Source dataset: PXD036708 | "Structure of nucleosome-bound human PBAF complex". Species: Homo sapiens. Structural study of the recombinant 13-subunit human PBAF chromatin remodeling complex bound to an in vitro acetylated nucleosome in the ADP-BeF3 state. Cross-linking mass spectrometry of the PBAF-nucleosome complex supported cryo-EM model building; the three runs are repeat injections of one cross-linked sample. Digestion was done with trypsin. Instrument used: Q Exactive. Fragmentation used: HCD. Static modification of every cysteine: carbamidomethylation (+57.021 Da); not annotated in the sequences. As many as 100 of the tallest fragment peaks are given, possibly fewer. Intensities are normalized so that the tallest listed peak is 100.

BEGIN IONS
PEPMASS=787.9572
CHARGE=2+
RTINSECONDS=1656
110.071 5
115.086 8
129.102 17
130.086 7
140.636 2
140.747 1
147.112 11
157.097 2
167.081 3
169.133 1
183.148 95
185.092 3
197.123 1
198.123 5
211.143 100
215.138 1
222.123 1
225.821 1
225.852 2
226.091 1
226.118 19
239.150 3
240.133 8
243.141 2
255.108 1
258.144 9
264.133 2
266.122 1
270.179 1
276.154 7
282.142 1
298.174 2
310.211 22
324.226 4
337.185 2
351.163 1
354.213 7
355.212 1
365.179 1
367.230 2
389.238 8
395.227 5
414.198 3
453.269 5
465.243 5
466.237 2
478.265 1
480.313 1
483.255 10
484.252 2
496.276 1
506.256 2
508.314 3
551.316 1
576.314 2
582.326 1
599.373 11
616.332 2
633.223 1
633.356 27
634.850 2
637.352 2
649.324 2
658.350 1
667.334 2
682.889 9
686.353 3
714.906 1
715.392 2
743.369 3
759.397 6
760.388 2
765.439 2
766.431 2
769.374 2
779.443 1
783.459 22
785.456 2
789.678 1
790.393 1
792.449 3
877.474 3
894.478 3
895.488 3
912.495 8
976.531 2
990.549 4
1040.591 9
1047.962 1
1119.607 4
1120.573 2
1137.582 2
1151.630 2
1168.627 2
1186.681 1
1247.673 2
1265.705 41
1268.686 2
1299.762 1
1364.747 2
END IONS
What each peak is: 147.112: y1, 276.154: y2, 389.238: y3, 599.373: y5, 783.459: y7, 912.495: y8, 1040.591: y9, 1265.705: y11, 633.356: y11++, 682.889: y12++, 211.143: b2, 310.211: b3, 1186.681: b11, 1299.762: b12, 714.906: b13++, 129.102: y1-H2O, 130.086: y1-NH3, 258.144: y2-H2O, 766.431: y7-NH3, 1151.630: y10-NH3, 576.314: y10-NH3++, 183.148: a2, 779.443: precursor-NH3++, 157.097: PS-CO internal, 167.081: PS-H2O internal, 185.092: PS internal, 198.123: PQ-CO internal, 226.118: PQ internal, 264.133: PSP-H2O internal, 282.142: PSP internal, 298.174: SPL internal, 324.226: PLL internal, 354.213: PQK internal, 395.227: PSPL internal, 453.269: PLLE internal, 483.255: PQKE internal, 508.314: PSPLL internal, 637.352: PSPLLE internal, 667.334: PQKEPS internal
Peptide matches:
#1 PIVPQKEPSPLLEK, 99%
Elemental formula: C73H123N17O21 | Calculated monoisotopic mass: 1573.9079 Da | Error: -5.1 ppm | Matched intensity: 78% | Bonds covered: 9 of 13 | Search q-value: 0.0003 | Protein's organism: Homo sapiens